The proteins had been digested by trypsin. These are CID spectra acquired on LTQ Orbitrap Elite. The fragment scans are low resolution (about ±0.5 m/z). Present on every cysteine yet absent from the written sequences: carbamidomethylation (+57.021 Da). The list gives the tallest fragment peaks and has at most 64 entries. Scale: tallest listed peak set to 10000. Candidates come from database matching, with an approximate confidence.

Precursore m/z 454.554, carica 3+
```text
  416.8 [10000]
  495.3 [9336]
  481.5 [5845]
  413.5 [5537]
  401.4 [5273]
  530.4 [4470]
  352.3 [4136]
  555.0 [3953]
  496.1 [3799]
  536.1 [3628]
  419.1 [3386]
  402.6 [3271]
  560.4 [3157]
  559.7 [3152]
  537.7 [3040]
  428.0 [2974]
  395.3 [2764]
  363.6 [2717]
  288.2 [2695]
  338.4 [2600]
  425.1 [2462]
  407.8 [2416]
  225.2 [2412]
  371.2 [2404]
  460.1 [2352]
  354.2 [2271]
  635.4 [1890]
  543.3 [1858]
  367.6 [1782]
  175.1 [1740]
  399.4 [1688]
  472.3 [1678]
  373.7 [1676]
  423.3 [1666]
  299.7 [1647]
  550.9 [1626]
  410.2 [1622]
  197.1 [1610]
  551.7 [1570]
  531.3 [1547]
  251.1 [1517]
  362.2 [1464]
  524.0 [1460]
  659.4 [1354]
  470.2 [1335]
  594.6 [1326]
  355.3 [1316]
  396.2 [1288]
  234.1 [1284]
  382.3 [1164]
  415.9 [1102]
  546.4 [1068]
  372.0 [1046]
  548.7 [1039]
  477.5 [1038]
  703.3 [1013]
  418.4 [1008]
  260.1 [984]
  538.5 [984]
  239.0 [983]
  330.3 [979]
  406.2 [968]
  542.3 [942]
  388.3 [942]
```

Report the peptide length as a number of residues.
Number of residues: 11.

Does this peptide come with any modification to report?
None.

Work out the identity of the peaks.
y1 +R	175.1
y2 +L	288.2
y3 +L	401.4
y4 +E	530.4
y5 +E	659.4
y5 2+	330.3
b5	543.3
b6 +C	703.3
b6 2+	352.3
b7 2+ +E	416.8
b8 2+ +E	481.5
b9 2+ +L	537.7
b10 2+ +L	594.6
y6 2+ or b4-H2O	410.2
y4 M+1	531.3

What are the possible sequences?
ARAEDCEELLR (0.99)